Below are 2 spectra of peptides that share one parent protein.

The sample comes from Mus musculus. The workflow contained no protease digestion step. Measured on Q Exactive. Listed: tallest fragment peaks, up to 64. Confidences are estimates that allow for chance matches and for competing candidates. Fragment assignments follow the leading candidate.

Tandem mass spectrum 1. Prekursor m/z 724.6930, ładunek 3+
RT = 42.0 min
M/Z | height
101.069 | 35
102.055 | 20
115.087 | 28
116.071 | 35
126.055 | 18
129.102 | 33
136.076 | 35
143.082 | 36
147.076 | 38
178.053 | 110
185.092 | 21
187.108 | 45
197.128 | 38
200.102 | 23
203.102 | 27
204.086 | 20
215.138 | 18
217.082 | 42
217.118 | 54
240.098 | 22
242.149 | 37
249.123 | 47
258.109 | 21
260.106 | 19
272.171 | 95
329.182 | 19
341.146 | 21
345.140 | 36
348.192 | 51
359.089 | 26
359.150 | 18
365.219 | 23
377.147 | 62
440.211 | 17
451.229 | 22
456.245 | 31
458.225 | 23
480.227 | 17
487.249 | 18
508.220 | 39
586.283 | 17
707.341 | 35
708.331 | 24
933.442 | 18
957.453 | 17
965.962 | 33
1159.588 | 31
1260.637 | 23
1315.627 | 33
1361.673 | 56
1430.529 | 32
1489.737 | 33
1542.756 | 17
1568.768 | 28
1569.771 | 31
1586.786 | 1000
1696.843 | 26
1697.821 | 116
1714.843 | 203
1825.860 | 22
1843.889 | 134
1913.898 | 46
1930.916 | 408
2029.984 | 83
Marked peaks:
  272.171 y2 +PR
  1159.588 y11
  1260.637 y12 +T
  1361.673 y13 +T
  1489.737 y14 +Q
  1586.786 y15 +P
  1714.843 y16 +Q
  1843.889 y17 +E
  1930.916 y18 +S
  965.962 y18++
  2029.984 y19 +V
  143.082 b2 +AA
  242.149 b3 +V
  329.182 b4 +S
  458.225 b5 +E
  586.283 b6 +Q
  1568.768 y15-H2O
  1569.771 y15-NH3
  1696.843 y16-H2O
  1697.821 y16-NH3
  1825.860 y17-H2O
  1913.898 y18-NH3
  957.453 y18-NH3++
  440.211 b5-H2O
  115.087 a2
  185.092 internal-TT-H2O
  187.108 internal-VS
  200.102 internal-QA
  203.102 internal-TT
  217.082 internal-SE
  240.098 internal-EQ-H2O
  258.109 internal-EQ
  345.140 internal-SEQ
  101.069 Q immonium
  102.055 E immonium
Top candidate: AAVSEQPQTTGGSQATTREPR
Probability: 0.99
Not ruled out: nothing close

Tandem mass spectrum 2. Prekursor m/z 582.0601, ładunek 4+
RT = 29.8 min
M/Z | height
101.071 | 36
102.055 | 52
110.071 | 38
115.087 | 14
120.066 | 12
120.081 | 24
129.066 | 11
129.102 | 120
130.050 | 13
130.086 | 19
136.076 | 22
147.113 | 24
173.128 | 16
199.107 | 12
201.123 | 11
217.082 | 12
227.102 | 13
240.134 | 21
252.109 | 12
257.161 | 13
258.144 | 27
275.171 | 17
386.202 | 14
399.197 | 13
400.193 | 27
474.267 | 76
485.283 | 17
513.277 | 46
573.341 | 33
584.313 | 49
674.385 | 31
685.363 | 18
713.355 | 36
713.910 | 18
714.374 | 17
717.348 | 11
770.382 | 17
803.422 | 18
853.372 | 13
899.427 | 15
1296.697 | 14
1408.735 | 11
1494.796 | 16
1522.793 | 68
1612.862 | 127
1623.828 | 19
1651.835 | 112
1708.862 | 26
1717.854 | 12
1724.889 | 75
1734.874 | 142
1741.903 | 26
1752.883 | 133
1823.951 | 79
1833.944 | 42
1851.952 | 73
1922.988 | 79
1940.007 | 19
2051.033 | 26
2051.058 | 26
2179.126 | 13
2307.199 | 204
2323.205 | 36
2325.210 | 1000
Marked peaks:
  147.113 y1 +K
  275.171 y2 +Q
  474.267 y4 +AQ
  674.385 y6 +TV
  803.422 y7 +E
  1612.862 y14
  1741.903 y15 +E
  400.193 b3 +NRE
  513.277 b4 +L
  584.313 b5 +A
  713.355 b6 +E
  770.382 b7 +G
  899.427 b8 +E
  1296.697 b11 +KRL
  1522.793 b13 +PE
  1651.835 b14 +E
  1752.883 b15 +T
  1851.952 b16 +V
  1922.988 b17 +A
  2051.058 b18 +Q
  129.102 y1-H2O
  130.086 y1-NH3
  257.161 y2-H2O
  258.144 y2-NH3
  386.202 y3-NH3
  1724.889 y15-NH3
  1734.874 b15-H2O
  1833.944 b16-H2O
  485.283 a4
  685.363 a6
  1494.796 a13
  1823.951 a16
  2325.210 precursor
  173.128 internal-TV-CO
  199.107 internal-PE-CO
  201.123 internal-TV
  227.102 internal-PE
  101.071 Q immonium
  102.055 E immonium
Top candidate: NRELAEGEKRLPEETVAQQK
Probability: 0.99
Not ruled out: nothing close

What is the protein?
Ladinin-1 (Lad1, P57016).

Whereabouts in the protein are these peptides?
NRELAEGEKRLPEETVAQQK (161-180), AAVSEQPQTTGGSQATTREPR (300-320).

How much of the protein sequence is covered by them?
Of the 528 residues in the protein, the peptides cover 41, or 8%.